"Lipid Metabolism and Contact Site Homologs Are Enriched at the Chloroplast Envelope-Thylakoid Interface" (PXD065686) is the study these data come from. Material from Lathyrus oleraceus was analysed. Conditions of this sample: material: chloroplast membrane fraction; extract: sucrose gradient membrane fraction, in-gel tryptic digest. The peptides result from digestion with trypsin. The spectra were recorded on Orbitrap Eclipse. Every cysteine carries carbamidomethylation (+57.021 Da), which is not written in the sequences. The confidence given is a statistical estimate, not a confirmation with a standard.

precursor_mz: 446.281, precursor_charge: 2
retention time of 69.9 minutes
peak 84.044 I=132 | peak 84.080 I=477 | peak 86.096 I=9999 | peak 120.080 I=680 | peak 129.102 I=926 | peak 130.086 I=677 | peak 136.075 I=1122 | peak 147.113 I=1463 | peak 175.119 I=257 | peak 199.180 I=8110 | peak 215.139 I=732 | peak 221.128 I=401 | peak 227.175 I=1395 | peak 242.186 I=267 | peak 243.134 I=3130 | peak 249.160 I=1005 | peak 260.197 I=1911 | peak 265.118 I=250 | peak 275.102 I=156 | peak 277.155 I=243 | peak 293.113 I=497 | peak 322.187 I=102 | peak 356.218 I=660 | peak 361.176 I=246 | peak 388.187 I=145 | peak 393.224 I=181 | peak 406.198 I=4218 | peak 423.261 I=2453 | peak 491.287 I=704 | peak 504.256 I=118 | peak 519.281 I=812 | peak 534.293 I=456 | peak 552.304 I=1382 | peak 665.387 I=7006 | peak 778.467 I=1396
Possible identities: {"LILEYIK": "near certain"}
Chemical formula: C44H74N8O11
Share of listed intensity explained: 95%
Bond coverage: 6 of 6
Interpreted peaks: 84.044 [immonium E-H2O]; 84.080 [immonium K-NH3]; 86.096 [immonium L/I]; 129.102 [y1-H2O]; 130.086 [y1-NH3]; 136.075 [immonium Y]; 147.113 [y1]; 199.180 [a2]; 215.139 [int(LE-CO)]; 227.175 [b2]; 242.186 [y2-H2O]; 243.134 [int(LE)]; 249.160 [int(YI-CO)]; 260.197 [y2]; 265.118 [int(EY-CO)]; 275.102 [int(EY-H2O)]; 277.155 [int(YI)]; 293.113 [int(EY)]; 356.218 [int(ILE)]; 388.187 [int(LEY-H2O)]; 406.198 [int(LEY)]; 423.261 [y3]; 519.281 [int(ILEY)]; 534.293 [y4-H2O]; 552.304 [y4]; 665.387 [y5]; 778.467 [y6]